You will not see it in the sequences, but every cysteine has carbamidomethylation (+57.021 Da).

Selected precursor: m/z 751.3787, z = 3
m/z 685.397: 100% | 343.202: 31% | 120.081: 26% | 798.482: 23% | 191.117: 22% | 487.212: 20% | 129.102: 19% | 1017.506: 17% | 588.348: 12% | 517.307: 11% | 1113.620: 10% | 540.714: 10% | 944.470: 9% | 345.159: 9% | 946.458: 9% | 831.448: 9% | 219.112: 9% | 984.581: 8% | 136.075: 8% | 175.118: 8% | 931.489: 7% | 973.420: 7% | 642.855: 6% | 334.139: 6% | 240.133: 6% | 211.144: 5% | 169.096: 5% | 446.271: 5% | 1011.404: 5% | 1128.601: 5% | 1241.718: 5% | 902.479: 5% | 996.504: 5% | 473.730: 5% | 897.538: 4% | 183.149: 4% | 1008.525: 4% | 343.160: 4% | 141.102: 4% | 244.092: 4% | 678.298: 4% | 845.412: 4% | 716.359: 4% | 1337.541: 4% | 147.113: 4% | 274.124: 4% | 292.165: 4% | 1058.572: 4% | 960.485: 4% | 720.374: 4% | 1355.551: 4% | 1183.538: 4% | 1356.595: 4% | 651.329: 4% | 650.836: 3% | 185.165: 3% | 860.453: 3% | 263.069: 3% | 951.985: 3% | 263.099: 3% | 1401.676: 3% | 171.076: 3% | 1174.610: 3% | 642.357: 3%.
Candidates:
  AFDEQDAAYKESVLPAAVTAR (confidence 99%)
Elemental formula: C99H154N26O34; Share of listed intensity explained: 63%; Protein match: Transketolase (tkt, A0A9E4N6I2); Protein positions: 586-606; Precursor neutral mass: 2251.114 Da; Stretches of unproven order: A1-F2, E4-Q5, D6-Y9, S12-V13, V18-A20
Peak annotations: 120.08 immonium F, 136.08 immonium Y, 141.10 internal PA-CO, 169.10 internal PA, 175.12 y1, 183.15 internal LP-CO, 191.12 a2, 211.14 internal LP, 219.11 b2, 240.13 internal PAA, 244.09 internal QD, 263.10 internal FD, 292.17 internal YK, 334.14 b3, 343.20 y7(2+), 446.27 y4, 517.31 y5, 588.35 y6, 685.40 y7, 798.48 y8, 831.45 y16(2+), 984.58 y10, 1011.40 b9, 1017.51 y19(2+), 1113.62 y11, 1241.72 y12

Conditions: The sample: organism: Loripes orbiculatus with symbionts (Candidatus Thiodiazotropha taylori, Shewanella sp.); material: gill tissue; setting: intertidal seagrass sediment. Proteolysis was carried out with trypsin. Fragmentation: HCD; instrument: Q Exactive HF.